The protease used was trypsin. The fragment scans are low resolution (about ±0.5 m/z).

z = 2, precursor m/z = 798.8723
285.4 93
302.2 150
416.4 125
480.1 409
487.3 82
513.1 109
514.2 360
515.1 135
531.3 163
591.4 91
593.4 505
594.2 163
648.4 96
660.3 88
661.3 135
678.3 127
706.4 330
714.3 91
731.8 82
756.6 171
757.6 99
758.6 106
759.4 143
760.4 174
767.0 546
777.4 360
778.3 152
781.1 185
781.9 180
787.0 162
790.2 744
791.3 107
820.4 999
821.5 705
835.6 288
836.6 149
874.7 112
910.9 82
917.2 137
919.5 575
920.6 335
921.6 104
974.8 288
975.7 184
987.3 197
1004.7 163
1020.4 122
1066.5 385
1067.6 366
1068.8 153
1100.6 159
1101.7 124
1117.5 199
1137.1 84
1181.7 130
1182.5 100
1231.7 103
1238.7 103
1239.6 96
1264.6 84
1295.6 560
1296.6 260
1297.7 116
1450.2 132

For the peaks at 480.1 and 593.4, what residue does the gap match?
Measured gap 113.3 versus residue mass 113.1: a match to leucine or isoleucine (L/I).

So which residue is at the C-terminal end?
K, lysine.

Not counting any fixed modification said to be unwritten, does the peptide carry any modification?
Yes, oxidation on M11.

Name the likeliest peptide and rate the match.
WDGGDFVNIIM(ox)ADK
Reliability: 99%
Alternatives: nothing close

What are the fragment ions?
302.2 b2, 480.1 y4, 531.3 b5, 591.4 y10(2+), 593.4 y5, 594.2 y5 iso1, 648.4 y12(2+), 660.3 b6-18, 678.3 b6, 706.4 y6, 777.4 b7, 778.3 b7 iso1, 790.2 precursor-18(2+), 820.4 y7, 919.5 y8, 920.6 y8 iso1, 1066.5 y9, 1100.6 b10-17, 1101.7 b10-17 iso1, 1117.5 b10, 1181.7 y10, 1238.7 y11, 1239.6 y11 iso1, 1264.6 b11, 1295.6 y12, 1296.6 y12 iso1

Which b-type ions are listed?
b2, b5, b6, b7, b10 and b11.

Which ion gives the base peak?
At m/z 820.4: y7, corresponding to the last 7 residues (NIIMADK), charge 1+.

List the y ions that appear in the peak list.
y4, y5, y6, y7, y8, y9, y10, y11 and y12.

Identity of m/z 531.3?
m/z 531.3 is b5: the first 5 residues (WDGGD), charge 1+.